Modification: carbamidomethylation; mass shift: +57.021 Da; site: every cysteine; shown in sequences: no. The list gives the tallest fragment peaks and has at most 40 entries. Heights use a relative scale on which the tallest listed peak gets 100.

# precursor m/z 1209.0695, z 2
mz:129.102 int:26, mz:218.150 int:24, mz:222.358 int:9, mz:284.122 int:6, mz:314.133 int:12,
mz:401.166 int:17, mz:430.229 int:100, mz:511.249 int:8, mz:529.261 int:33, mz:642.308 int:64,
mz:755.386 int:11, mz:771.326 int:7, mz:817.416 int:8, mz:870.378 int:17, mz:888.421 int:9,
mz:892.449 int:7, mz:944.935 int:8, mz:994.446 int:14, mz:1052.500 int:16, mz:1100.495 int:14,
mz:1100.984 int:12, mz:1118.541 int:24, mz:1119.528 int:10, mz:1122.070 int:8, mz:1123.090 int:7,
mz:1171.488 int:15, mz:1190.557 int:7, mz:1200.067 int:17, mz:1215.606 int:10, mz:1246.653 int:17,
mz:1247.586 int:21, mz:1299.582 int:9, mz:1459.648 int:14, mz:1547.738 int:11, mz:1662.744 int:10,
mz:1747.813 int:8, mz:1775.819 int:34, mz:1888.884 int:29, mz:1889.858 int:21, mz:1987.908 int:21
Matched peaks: 218.150 y2, 430.229 y4, 642.308 y6, 755.386 y7, 892.449 y8, 1118.541 y10, 1246.653 y11, 1547.738 y13, 1888.884 y16, 944.935 y16^2, 1052.500 y18^2, 314.133 b3, 401.166 b4, 529.261 b5, 870.378 b8, 1171.488 b10, 1299.582 b11, 1662.744 b14, 1775.819 b15, 888.421 b15^2, 1987.908 b17, 994.446 b17^2, 1100.495 b19^2, 129.102 y1-H2O, 511.249 b5-H2O, 1200.067 precursor-H2O^2, 284.122 int PDA, 771.326 int PEDWDK
ID: PTDSKPEDWDKPEHIPDPDAK, probability 99%
PTMs: none
Theoretical neutral mass: 2416.1183 Da
Matched intensity: 81%
Source protein: Calreticulin (CALR, P27797)
Order not shown by the fragments: P1-D3, P6-D8, W9-D10, P12-E13, P16-D17, P18-D19, A20-K21

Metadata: Source organism: Homo sapiens. Conditions of this sample: material: liver tissue; method: LC-MS/MS, Q Exactive HF. The peptide ions were fragmented by HCD.